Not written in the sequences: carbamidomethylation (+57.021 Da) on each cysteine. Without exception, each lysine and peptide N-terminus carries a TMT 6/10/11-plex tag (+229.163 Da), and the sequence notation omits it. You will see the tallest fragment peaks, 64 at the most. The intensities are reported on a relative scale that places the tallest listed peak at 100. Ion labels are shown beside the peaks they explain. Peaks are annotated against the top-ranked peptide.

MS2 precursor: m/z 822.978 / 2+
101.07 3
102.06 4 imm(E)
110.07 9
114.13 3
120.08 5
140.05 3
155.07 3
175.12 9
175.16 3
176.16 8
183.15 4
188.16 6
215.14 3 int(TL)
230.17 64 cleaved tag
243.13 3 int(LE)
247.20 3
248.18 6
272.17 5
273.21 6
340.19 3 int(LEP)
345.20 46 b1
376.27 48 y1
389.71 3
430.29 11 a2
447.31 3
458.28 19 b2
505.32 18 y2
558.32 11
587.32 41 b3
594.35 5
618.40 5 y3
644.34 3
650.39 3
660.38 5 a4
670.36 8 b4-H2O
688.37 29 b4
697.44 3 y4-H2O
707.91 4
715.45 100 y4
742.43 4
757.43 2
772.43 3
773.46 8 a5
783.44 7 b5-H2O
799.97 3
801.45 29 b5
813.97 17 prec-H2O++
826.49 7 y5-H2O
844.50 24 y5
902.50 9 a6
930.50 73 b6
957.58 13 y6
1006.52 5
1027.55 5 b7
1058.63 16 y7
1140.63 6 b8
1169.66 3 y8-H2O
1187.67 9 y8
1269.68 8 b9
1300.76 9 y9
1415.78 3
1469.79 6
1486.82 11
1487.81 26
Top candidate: DLETLEPLEK
Probability correct: 0.99
Calculated mass: 1643.9387 Da
Backbone bonds with an ion: 9 of 9
From protein: Acidic leucine-rich nuclear phosphoprotein 32 family member A (NEMVEDRAFT_v1g104042, A7S469)
Taxon: Nematostella vectensis
Measured neutral mass: 1643.941 Da
Order not shown by the fragments: none

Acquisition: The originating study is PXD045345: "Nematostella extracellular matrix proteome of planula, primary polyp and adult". Origin (species): Nematostella vectensis. Conditions of this sample: material: decellularized mesoglea (extracellular matrix). The proteins underwent trypsin digestion. Note that the instrument was Q Exactive.